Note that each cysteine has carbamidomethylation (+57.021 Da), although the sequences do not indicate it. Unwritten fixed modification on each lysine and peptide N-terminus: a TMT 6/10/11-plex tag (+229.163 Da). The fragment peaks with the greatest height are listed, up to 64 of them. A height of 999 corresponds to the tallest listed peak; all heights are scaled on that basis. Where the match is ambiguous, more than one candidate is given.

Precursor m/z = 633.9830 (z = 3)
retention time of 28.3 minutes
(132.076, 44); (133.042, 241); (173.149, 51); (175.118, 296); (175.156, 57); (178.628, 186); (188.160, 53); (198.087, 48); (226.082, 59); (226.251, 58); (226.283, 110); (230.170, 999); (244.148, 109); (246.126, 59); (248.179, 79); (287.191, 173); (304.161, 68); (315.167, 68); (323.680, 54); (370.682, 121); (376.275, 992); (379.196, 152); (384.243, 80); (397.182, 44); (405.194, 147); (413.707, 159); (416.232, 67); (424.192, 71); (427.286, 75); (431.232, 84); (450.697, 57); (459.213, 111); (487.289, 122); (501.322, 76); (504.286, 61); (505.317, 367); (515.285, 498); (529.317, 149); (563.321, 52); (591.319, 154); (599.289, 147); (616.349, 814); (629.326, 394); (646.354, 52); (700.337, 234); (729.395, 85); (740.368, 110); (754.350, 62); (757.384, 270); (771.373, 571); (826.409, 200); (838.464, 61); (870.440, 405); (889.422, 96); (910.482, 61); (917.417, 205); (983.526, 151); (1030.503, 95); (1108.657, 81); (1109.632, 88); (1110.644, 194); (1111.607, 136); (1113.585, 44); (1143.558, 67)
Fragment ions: 175.118 y1, 304.161 y2, 599.289 y5, 700.337 y6, 771.373 y7, 870.440 y8, 983.526 y9, 1143.558 y10, 287.191 b1, 384.243 b2, 515.285 b3, 629.326 b4, 757.384 b5, 917.417 b6, 1030.503 b7, 424.192 y3-NH3, 754.350 y7-NH3, 487.289 a3, 729.395 a5, 889.422 a6, 397.182 int(TGTH), 133.042 Imm-C(cam), 230.170 intact tag
Matches:
- GPMNQCLVATGTHER: high, 99%
PTMs: only the fixed ones
Theoretical neutral mass: 1898.9294 Da
Precursor mass error: -1.2 ppm
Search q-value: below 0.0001
Protein: Isoform 2 of Urokinase plasminogen activator surface receptor (PLAUR, Q03405-2)
Position in protein: 239-253
Organism: Homo sapiens
Order not fixed by the main ion series: G11-H13

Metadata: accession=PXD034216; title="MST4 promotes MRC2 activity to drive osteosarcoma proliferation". The sample was obtained from Homo sapiens. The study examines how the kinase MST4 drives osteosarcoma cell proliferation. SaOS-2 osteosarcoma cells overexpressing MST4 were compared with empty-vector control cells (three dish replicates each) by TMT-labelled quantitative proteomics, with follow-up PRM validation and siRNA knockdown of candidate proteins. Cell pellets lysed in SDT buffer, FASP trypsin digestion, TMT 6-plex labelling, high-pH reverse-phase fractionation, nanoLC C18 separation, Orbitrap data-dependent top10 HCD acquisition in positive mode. Experimental condition: strain: SaOS-2; material: osteosarcoma cells; tmt mix: MST4 overexpression and empty vector control, three replicates each. Protease for the digest: trypsin. The peptide ions were fragmented by HCD; the mass spectrometer was Orbitrap Fusion.